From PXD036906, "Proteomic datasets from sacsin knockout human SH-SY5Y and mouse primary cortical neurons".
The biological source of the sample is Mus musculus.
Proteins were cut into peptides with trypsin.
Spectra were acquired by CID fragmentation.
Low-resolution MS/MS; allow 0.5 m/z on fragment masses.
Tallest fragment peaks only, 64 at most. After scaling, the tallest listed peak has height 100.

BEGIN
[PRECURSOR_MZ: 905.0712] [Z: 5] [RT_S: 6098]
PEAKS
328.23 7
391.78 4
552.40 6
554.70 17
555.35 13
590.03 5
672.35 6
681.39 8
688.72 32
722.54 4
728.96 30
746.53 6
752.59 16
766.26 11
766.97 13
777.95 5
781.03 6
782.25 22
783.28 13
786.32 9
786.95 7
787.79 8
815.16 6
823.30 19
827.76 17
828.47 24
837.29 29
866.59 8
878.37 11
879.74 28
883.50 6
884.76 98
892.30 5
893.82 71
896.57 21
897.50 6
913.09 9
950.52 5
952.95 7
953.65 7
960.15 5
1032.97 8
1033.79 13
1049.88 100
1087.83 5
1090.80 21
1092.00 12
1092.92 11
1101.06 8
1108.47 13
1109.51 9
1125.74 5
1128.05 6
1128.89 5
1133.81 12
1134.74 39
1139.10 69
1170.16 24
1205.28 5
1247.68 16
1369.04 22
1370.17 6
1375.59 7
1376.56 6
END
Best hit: [+229.1629]-AMAALTDHPYASLTLPDDAASDC[+57.0215]LFLRPGLPGATPFLLHR
Estimated probability: 90%
Mods: a TMT 6/10/11-plex tag on the N-terminus and carbamidomethylation on C23
Error: +0.2 ppm
Bonds covered: 11 of 39
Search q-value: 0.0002
Species: Mus musculus
Neutral mass: 4520.320 Da
Order not shown by the fragments: A1-L13, P16-D18, S21-L24, L26-R27, P28-L30, P31-A33, P35-R40
Annotated peaks:
391.78	y6^2
688.72	y13^2
782.25	y6
783.28	y6 13C
786.32	b13^2
823.30	y15^2
837.29	b14^2
866.59	y7-NH3
883.50	y7
893.82	b15^2
896.57	y16^2
913.09	y25^3
1049.88	b27^3
1090.80	y19^2 or y10-H2O
1108.47	y10
1109.51	y10 13C
1128.05	b20^2
1205.28	y22^2
1247.68	b34^3
1369.04	y25^2
1375.59	y13
1376.56	y13 13C